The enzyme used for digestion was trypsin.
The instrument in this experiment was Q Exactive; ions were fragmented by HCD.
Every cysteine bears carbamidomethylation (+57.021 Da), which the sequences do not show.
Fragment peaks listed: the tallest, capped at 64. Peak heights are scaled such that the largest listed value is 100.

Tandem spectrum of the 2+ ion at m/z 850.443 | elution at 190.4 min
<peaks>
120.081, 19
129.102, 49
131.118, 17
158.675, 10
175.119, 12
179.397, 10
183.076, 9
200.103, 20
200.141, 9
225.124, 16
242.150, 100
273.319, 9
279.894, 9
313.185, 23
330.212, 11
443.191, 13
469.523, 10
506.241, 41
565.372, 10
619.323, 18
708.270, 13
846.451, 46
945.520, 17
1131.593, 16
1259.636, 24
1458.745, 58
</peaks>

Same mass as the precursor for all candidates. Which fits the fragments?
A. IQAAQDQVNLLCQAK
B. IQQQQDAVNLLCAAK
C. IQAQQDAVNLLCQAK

IQAQQDAVNLLCQAK (C).

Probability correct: 99%
Peak annotations:
506.241  y4
619.323  y5
846.451  y7
945.520  y8
1131.593  y10
1259.636  y11
1458.745  y13
242.150  b2
313.185  b3
129.102  y1-H2O
200.141  y2-H2O
225.124  b2-NH3
200.103  internal-QA
443.191  internal-AQQD